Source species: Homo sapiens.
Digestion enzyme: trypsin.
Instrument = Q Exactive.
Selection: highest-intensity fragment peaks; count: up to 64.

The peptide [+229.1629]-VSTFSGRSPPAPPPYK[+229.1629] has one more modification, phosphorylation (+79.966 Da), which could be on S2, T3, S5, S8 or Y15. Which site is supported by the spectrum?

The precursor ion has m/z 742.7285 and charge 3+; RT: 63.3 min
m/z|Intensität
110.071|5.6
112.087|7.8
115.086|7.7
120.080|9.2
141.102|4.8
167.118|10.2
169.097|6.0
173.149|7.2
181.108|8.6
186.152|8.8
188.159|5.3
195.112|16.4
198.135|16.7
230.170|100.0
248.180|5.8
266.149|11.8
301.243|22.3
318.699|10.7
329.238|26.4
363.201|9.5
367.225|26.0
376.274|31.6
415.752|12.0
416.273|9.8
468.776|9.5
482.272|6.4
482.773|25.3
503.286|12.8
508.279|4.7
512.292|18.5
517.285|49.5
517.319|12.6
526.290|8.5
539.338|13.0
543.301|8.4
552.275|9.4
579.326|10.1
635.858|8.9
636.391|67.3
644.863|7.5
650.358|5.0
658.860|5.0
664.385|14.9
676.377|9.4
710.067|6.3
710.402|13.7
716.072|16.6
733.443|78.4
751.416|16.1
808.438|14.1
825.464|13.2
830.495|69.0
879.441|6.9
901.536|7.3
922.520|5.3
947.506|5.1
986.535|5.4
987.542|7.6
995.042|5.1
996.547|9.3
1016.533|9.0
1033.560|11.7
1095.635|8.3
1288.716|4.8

The modification lies on S8, hence [+229.1629]-VSTFSGRS[+79.9663]PPAPPPYK[+229.1629]. Agreement with b7(2+) at 482.773, b5 at 751.416 and b6 at 808.438 is found for S8 but not for S5. S8, not T3, is consistent with b7(2+) at 482.773, b4 at 664.385 and b5 at 751.416. S8, not S2, is consistent with b7(2+) at 482.773, b4 at 664.385 and b5 at 751.416.

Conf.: 99%
Ion assignments: 376.274 -> y1 | 539.338 -> y2 | 636.391 -> y3 | 318.699 -> y3(2+) | 733.443 -> y4 | 367.225 -> y4(2+) | 830.495 -> y5 | 415.752 -> y5(2+) | 901.536 -> y6 | 1095.635 -> y8 | 329.238 -> b1 | 416.273 -> b2 | 517.319 -> b3 | 664.385 -> b4 | 751.416 -> b5 | 808.438 -> b6 | 482.773 -> b7(2+) | 947.506 -> b7-NH3 | 1033.560 -> b8-H3PO4 | 517.285 -> b8-H3PO4(2+) | 301.243 -> a1 | 710.067 -> p-H3PO4(3+) | 141.102 -> int(PA-CO) | 167.118 -> int(PP-CO) | 169.097 -> int(PA) | 195.112 -> int(PP) | 266.149 -> int(PPA) | 363.201 -> int(PPAP) | 112.087 -> Imm-R-NH3 | 120.080 -> Imm-F | 230.170 -> intact tag | 710.402 -> p-H3PO4(3+) iso1